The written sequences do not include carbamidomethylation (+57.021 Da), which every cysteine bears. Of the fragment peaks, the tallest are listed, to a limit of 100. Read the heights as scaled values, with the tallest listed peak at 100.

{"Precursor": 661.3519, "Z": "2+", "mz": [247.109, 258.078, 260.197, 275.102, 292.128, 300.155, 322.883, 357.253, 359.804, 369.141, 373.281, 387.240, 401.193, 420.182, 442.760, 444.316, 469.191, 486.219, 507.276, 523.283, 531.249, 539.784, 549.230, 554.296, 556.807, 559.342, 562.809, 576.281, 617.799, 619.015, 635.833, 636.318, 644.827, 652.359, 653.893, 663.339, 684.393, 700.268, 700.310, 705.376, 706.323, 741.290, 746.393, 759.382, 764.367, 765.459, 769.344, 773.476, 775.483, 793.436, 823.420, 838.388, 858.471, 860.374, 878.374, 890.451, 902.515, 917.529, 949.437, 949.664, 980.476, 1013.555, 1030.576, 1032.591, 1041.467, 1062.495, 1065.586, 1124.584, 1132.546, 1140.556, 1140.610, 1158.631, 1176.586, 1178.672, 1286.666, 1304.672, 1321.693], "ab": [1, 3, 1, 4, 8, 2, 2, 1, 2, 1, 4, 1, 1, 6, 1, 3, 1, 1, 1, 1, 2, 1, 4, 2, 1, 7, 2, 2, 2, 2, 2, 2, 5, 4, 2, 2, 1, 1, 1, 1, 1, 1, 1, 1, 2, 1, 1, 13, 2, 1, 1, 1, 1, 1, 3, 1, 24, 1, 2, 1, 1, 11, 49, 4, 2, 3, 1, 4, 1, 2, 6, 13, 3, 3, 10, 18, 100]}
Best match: YQQEK(hib)DALLK
Est. probability: 0.90
Mods: hydroxyisobutyrylation on K5 | Theoretical neutral mass: 1320.6925 Da | Share of listed intensity explained: 69% | Bonds covered: 8 of 9 | Taxon: Mus musculus | Measured neutral mass: 1320.689 Da
Explained peaks: y(2) 260.197, y(3) 373.281, y(4) 444.316, y(5) 559.342, y(6) 773.476, y(6)(2+) 387.240, y(7) 902.515, y(8) 1030.576, y(9) 1158.631, b(2) 292.128, b(3) 420.182, b(4) 549.230, b(6) 878.374, b(7) 949.437, b(8) 1062.495, y(7)-H2O(2+) 442.760, y(8)-NH3 1013.555, y(8)-NH3(2+) 507.276, y(9)-H2O 1140.610, b(2)-NH3 275.102, b(6)-H2O 860.374, precursor 1321.693, internal DAL 300.155

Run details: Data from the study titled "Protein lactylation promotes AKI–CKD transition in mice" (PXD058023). The specimen is from Mus musculus. Recorded for this sample: material: kidney. Enzymatic digestion was performed using trypsin. Instrument used: timsTOF Pro. The software merged each recognised isotope cluster into one peak at charge 1.